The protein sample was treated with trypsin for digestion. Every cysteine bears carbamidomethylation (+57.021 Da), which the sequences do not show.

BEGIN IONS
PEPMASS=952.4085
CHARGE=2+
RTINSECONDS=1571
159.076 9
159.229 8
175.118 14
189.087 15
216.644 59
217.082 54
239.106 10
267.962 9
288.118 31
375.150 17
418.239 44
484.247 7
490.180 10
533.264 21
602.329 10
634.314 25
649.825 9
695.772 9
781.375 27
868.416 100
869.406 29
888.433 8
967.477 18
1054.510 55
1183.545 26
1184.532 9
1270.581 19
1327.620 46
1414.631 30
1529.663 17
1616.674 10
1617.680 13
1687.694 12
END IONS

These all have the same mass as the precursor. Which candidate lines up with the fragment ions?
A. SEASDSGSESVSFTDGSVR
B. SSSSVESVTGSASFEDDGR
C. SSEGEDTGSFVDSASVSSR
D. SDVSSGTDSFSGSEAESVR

Choice A (SEASDSGSESVSFTDGSVR). A count of matched b and y ions gives 19 for A, 1 for B, 4 for C and 1 for D.

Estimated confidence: very high
Peaks accounted for: 175.118 = y1, 418.239 = y4, 533.264 = y5, 634.314 = y6, 781.375 = y7, 868.416 = y8, 967.477 = y9, 484.247 = y9^2+, 1054.510 = y10, 1183.545 = y11, 1270.581 = y12, 1327.620 = y13, 1414.631 = y14, 1529.663 = y15, 1616.674 = y16, 217.082 = b2, 288.118 = b3, 375.150 = b4, 490.180 = b5, 189.087 = a2, 159.076 = internal AS, 1617.680 = y16 iso1